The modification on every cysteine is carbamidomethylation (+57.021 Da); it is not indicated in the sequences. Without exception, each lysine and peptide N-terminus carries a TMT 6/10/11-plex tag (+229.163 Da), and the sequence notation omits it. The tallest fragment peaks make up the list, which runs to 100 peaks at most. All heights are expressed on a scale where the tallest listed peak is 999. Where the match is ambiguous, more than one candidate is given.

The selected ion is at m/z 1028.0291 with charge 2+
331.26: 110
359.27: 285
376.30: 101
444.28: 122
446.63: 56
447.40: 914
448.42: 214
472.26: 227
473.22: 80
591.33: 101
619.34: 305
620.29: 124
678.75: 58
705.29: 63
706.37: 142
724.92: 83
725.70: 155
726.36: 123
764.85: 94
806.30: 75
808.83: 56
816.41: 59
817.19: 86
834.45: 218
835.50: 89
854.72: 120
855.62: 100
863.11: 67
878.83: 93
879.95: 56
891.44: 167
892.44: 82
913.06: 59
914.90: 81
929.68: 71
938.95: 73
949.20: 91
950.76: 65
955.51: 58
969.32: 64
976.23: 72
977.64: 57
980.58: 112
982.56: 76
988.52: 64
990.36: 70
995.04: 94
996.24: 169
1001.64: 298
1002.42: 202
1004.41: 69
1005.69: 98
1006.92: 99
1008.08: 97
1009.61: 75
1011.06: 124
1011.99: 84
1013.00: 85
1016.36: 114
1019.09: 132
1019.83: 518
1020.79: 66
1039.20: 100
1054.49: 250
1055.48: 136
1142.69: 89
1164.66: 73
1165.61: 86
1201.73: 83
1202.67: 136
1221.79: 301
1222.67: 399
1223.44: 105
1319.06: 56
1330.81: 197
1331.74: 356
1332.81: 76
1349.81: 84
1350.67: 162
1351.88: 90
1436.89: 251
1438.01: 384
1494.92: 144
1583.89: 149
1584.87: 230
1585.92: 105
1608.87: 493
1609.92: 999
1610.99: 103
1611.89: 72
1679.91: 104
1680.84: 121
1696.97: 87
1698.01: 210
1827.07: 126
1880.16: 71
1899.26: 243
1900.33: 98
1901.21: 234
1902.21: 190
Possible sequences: {"ELFSQGYFEYDAK": "99%"}
Modifications: only the fixed ones | Elemental formula: C91[13C]8H141N17[15N]2O28 | Explained intensity: 42% | Measured neutral mass: 2054.044 Da | Specificity: one end was not made by the enzyme
Peak identities:
mz,ion
331.26,a1
359.27,b1
376.30,y1
444.28,a2
447.40,y2
448.42,y2 M+1
472.26,b2
473.22,b2 M+1
591.33,a3
619.34,b3
620.29,b3 M+1
706.37,b4
725.70,y4
816.41,b5-H2O
834.45,b5
835.50,b5 M+1
854.72,y5
891.44,b6
892.44,b6 M+1
1001.64,y6
1019.09,precursor-H2O 2+
1054.49,b7
1055.48,b7 M+1
1164.66,y7
1201.73,b8
1221.79,y8
1330.81,b9
1349.81,y9
1436.89,y10
1583.89,y11
1608.87,b11
1679.91,b12
1680.84,b12 M+1
1696.97,y12

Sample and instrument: Organism: Paratrimastix pyriformis. The sample: material: cells; tmt channels: differential centrifugation subcellular fractions (LOPIT). Digestion: trypsin. The mass spectrometer used was Orbitrap Fusion, with CID as the fragmentation method. MS2 resolution: low (0.5 m/z tolerance).